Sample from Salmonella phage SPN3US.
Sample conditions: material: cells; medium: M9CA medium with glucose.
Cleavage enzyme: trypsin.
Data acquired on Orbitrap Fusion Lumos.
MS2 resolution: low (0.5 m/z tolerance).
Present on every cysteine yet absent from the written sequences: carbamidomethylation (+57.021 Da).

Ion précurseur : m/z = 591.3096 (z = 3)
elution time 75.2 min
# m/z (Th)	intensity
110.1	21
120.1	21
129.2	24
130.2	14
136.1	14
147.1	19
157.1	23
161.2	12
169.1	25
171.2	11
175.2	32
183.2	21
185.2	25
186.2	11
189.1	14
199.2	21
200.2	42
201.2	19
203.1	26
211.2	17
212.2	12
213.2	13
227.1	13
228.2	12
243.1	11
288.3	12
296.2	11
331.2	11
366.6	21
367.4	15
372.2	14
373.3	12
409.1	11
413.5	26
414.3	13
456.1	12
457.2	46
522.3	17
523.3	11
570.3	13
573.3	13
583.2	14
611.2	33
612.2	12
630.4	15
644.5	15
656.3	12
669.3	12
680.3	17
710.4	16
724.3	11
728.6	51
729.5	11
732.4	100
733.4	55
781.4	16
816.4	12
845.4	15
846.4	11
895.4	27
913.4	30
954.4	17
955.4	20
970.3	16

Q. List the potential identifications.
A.
* SDNPAFTGHIPISFIR (99%)

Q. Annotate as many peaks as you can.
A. 732.4: y(6), 728.6: y(13)++, 457.2: a(5), 175.2: y(1), 203.1: b(2), 157.1: y(1)-H2O, 110.1: H immonium, 120.1: F immonium, 522.3: y(4), 644.5: y(11)++, 845.4: y(7), 414.3: b(4), 288.3: y(2), 669.3: b(13)++

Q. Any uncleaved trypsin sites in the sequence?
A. None were missed.

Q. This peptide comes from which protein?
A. Virion structural protein (SPN3US_0154, G5DEP7), residues 137 to 152.